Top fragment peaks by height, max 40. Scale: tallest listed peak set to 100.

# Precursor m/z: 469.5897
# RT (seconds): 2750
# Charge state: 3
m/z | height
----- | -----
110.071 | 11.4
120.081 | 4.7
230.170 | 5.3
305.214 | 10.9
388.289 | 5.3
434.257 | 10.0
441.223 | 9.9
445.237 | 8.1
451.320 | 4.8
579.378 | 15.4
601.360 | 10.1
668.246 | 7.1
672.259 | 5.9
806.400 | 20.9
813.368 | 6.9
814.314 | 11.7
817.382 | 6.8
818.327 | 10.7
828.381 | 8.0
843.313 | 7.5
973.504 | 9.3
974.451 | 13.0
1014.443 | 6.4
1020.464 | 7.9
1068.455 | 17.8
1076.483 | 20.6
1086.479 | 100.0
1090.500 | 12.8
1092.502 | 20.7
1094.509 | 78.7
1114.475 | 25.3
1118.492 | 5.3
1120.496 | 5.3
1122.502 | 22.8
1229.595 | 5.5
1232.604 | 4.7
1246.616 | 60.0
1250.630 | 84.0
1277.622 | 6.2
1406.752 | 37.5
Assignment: (tmtpro)-EAWDAGK(tmtpro) and a sodium ion in place of a proton (+21.982 Da), position not fixed by the fragments
Chance of being right: 25%
Measured neutral mass: 1405.747 Da
Peak identities: 451.320 y1 | 579.378 y3 | 973.504 y6 | 434.257 b1 | 828.381 b4 | 1406.752 p | 305.214 tag ion

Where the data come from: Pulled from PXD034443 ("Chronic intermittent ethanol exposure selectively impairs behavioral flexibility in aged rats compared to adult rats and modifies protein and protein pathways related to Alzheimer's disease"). Material from Rattus norvegicus was analysed. Experimental condition: material: hippocampus; time: aged (70 weeks old at start); tmt mix: ethanol gavage and water gavage rats; fraction: 22. Peptides were produced with trypsin as the protease. Instrument of acquisition: Q Exactive HF.